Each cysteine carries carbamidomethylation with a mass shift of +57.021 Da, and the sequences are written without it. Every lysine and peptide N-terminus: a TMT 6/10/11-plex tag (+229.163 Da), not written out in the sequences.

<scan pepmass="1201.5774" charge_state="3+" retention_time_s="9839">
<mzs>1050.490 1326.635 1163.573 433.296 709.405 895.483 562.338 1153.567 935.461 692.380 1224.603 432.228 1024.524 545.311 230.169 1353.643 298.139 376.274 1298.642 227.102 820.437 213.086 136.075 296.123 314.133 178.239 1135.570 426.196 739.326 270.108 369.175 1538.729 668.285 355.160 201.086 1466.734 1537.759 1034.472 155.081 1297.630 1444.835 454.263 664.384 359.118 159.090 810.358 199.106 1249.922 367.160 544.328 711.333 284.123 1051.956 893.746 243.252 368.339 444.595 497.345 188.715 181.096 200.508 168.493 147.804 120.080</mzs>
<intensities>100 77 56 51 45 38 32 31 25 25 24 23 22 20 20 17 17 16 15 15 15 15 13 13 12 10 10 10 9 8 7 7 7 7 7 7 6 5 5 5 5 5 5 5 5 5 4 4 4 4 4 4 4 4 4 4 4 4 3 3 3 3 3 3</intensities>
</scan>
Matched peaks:
376.274 → y1
433.296 → y2
562.338 → y3
709.405 → y4
895.483 → y5
1024.524 → y6
1153.567 → y7
1224.603 → y8
1353.643 → y9
1466.734 → y10
1537.759 → y11
432.228 → b2
545.311 → b3
692.380 → b4
820.437 → b5
935.461 → b6
1050.490 → b7
1163.573 → b8
1326.635 → b9
544.328 → y3-H2O
664.384 → a4
1135.570 → a8
1298.642 → a9
155.081 → int. GP
199.106 → int. PE-CO
201.086 → int. EA
213.086 → int. PD
227.102 → int. PE
284.123 → int. GPE
296.123 → int. PDT-H2O
298.139 → int. PEA
314.133 → int. PDT
355.160 → int. AGPE
359.118 → int. QDD
369.175 → int. PEAA
120.080 → F immonium
136.075 → Y immonium
159.090 → W immonium
230.169 → tag ion
Call: SDLFQDDLYPDTAGPEAALEAEEWFEGK with an M+1 precursor
Match confidence: 85%
Next best: another sequence or form - 15%
PTMs: only the fixed ones | Molecular formula: C157[13C]8H239N33[15N]2O55 | Theoretical neutral mass: 3600.7190 Da | Matched intensity: 87% | Cleavages seen: 19 of 27 | Precursor neutral mass: 3601.710 Da (M+1 peak)

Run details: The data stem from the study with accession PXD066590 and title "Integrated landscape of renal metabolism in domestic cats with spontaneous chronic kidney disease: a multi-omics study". Sample: Felis catus. Sample conditions: material: kidney cortex. Cleaved with trypsin. The mass spectrometer was Orbitrap Fusion Lumos.